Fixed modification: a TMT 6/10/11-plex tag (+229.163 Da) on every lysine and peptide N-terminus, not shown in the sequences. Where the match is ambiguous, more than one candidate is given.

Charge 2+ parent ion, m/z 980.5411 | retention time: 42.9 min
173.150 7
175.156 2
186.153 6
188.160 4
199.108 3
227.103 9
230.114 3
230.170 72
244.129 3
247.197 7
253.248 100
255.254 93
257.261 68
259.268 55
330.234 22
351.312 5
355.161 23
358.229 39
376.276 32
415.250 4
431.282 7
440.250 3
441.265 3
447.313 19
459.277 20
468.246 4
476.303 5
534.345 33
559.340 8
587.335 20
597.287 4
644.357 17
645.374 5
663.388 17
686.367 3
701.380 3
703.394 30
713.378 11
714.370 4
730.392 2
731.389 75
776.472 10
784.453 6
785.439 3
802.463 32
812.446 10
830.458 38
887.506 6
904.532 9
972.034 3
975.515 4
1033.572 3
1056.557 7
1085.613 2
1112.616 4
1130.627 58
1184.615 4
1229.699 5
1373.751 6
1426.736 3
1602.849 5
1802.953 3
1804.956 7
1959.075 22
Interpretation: QTQGSVPEQLESAK (99%)
Chemical formula: C78[13C]8H144N20[15N]2O29; Matched intensity: 62%; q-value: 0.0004; From protein: Oleosin (KIW84_035287, A0A9D4Y0S6); Position in protein: 145-158; Species: Pisum sativum; Residues the ladder does not order: none
Annotated peaks: 731.389 is b5, 230.170 is intact tag, 1130.627 is y8, 358.229 is b1, 830.458 is b6, 534.345 is y3, 376.276 is y1, 802.463 is a6, 703.394 is a5, 355.161 is internal PEQ, 330.234 is a1, 587.335 is b3, 459.277 is b2, 447.313 is y2, 663.388 is y4, 644.357 is b4, 713.378 is b5-H2O, 776.472 is y5, 812.446 is b6-H2O, 904.532 is y6, 227.103 is internal PE, 559.340 is a3, 431.282 is a2, 1056.557 is b8, 887.506 is y6-NH3, 1373.751 is y11, 645.374 is y4-H2O, 1602.849 is y13, 1229.699 is y9, 1184.615 is b9, 1112.616 is y8-H2O, 597.287 is internal PEQLE, 468.246 is internal PEQL, 199.108 is internal PE-CO, 244.129 is internal GSV, 230.114 is internal TQ, 1033.572 is y7, 1426.736 is b11, 441.265 is b2-H2O, 972.034 is p-NH3 2+

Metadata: The biological source of the sample is Lathyrus oleraceus subsp. oleraceus. The sample: material: seed protein isolate. Proteolytic enzyme: trypsin. Mass spectrometer: Q Exactive.